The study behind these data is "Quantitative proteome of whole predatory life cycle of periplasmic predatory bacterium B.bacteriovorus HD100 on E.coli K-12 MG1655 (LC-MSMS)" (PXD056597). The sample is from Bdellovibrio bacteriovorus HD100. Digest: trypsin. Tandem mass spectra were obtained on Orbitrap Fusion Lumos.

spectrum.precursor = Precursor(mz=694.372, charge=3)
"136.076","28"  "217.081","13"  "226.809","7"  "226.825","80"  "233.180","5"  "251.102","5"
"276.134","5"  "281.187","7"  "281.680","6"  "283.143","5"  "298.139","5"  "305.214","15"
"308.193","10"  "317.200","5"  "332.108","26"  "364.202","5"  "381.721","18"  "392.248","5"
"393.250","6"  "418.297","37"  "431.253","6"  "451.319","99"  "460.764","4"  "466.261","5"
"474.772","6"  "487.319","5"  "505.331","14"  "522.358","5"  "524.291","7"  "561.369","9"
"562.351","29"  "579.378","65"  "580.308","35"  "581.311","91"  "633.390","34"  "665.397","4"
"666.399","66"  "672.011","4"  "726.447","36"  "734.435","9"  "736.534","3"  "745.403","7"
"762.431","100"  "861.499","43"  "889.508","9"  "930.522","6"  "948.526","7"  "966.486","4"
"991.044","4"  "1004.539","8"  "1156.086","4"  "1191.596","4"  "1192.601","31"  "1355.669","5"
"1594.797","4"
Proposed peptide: (+304.21)-LSQEVSEDYFQK(+304.21)
Confidence: 99%
PTMs: a TMTpro tag on the N-terminus and a TMTpro tag on K12 | Formula: C81[13C]14H147N17[15N]4O30 | Explained intensity: 61% | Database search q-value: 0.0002 | Taxon: Bdellovibrio bacteriovorus | Neutral mass: 2080.094 Da | Residues the ladder does not order: none
Annotated peaks: 451.319 is y1, 579.378 is y2, 726.447 is y3, 889.508 is y4, 1004.539 is y5, 418.297 is b1, 505.331 is b2, 633.390 is b3, 762.431 is b4, 861.499 is b5, 948.526 is b6, 1192.601 is b8, 1355.669 is b9, 561.369 is y2-H2O, 562.351 is y2-NH3, 281.680 is y2-NH3 2+, 487.319 is b2-H2O, 745.403 is b4-NH3, 930.522 is b6-H2O, 734.435 is a4, 217.081 is SE internal, 276.134 is FQ internal, 332.108 is SED internal, 136.076 is imm. Y, 305.214 is tag ion